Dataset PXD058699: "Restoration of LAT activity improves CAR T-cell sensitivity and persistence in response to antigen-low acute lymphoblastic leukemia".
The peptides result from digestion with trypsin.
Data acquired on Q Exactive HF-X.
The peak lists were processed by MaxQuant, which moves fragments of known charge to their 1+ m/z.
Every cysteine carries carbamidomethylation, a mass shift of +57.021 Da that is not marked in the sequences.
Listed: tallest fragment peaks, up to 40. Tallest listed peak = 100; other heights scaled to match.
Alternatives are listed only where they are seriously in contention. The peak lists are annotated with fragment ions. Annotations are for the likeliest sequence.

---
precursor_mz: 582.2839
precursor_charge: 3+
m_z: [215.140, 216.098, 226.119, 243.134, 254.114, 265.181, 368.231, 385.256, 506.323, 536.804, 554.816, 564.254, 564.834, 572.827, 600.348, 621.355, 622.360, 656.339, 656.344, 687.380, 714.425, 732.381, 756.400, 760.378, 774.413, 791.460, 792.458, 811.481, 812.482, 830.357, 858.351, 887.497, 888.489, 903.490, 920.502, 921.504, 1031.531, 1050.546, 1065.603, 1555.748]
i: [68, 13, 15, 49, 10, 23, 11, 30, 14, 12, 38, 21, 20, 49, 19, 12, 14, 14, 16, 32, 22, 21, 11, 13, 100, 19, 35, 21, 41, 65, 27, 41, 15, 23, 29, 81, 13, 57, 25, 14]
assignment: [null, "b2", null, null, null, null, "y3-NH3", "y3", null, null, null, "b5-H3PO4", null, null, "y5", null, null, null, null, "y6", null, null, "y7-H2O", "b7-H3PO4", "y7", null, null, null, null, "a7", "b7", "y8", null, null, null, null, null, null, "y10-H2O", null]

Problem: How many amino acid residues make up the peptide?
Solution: Its length is 15 residues.

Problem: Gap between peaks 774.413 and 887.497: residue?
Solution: They sit 113.084 apart, and that matches leucine or isoleucine (L/I) (residue mass 113.084).

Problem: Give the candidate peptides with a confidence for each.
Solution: SQQHT[Phospho]PVLSSSQPLR
Assignment confidence: 95%

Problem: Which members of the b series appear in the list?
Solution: b2 and b7.

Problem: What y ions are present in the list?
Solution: y3, y5, y6, y7 and y8.